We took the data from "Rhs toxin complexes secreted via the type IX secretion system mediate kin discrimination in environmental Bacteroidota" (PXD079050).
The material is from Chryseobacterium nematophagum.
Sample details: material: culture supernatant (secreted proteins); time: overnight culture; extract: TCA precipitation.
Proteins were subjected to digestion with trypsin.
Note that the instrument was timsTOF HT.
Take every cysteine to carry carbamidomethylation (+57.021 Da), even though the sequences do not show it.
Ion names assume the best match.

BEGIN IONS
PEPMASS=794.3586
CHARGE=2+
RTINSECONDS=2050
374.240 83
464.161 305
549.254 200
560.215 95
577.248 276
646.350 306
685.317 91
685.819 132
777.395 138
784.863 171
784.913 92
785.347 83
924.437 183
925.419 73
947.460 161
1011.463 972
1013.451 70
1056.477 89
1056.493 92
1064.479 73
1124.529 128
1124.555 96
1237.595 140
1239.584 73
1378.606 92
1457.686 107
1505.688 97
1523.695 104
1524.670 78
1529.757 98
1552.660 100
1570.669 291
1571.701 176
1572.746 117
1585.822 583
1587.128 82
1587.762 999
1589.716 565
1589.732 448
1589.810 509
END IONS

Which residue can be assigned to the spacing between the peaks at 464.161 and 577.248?
Gap 113.087: leucine or isoleucine (L/I), residue mass 113.084.

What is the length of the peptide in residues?
14 residues long.

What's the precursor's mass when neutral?
The neutral mass is 1586.703 Da, from (m/z − 1.00728) × 2.

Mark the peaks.
y3 = 374.240; y6 = 646.350; y7 = 777.395; y8 = 924.437; y9 = 1011.463; y10 = 1124.555; y12²⁺ = 685.317; b4 = 464.161; b5 = 577.248; y9-CH4SO = 947.460; b5-NH3 = 560.215; a5 = 549.254; prec-H2O²⁺ = 785.347; y12²⁺+i = 685.819

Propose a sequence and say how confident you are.
MSMNISM[Oxidation]MGNTVQK - 98%

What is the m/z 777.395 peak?
m/z 777.395 is y7: the last 7 residues (MGNTVQK), charge 1+.